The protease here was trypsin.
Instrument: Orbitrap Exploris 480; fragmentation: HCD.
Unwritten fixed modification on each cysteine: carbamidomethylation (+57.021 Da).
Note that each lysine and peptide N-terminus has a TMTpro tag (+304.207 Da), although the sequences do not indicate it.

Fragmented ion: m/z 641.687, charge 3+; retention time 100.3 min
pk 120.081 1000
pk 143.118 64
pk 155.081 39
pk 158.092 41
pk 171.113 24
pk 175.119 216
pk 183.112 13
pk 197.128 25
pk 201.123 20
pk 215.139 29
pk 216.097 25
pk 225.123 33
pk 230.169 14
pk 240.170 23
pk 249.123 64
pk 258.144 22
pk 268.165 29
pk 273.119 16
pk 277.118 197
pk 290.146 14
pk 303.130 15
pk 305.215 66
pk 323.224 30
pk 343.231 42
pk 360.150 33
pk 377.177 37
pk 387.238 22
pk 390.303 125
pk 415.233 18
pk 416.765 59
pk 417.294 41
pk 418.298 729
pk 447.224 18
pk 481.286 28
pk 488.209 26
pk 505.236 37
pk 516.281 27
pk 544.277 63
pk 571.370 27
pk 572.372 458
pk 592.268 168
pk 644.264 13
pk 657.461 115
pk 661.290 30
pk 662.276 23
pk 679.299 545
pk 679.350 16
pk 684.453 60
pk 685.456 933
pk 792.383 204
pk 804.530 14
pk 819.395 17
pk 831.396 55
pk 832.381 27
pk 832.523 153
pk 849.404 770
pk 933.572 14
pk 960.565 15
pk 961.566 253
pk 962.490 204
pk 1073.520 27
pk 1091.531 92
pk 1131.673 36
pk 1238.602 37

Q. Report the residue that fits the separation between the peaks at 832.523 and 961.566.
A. Observed 129.043, residue mass 129.043, matched to glutamate (E).

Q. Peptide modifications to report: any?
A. No, none to report.

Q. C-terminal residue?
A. It is arginine (R).

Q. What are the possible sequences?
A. {"IPGIFELGISSQSDR": 0.99}

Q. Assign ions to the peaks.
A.
120.081 imm(F)
685.456 b4
849.404 y8
418.298 b1
679.299 y6
572.372 b3
961.566 b6
175.119 y1
792.383 y7
962.490 y9
277.118 internal FE
592.268 y5
832.523 b5
390.303 a1
657.461 a4
1091.531 y10
305.215 tag ion
249.123 internal FE-28
143.118 internal GI-28
544.277 internal PGIFE
831.396 y8-18
158.092 y1-17
155.081 internal PG
505.236 y4
377.177 y3
1238.602 y11
1131.673 b8
360.150 y3-17
661.290 y6-18
268.165 internal PGI
832.381 y8-17
1073.520 y10-18
488.209 y4-17
216.097 internal SQ
171.113 internal GI
662.276 y6-17
258.144 internal GIS
201.123 internal IS
415.233 internal PGIF
447.224 internal GIFE
273.119 y2-17
303.130 internal SSQ
933.572 a6
290.146 y2
804.530 a5
183.112 internal IS-18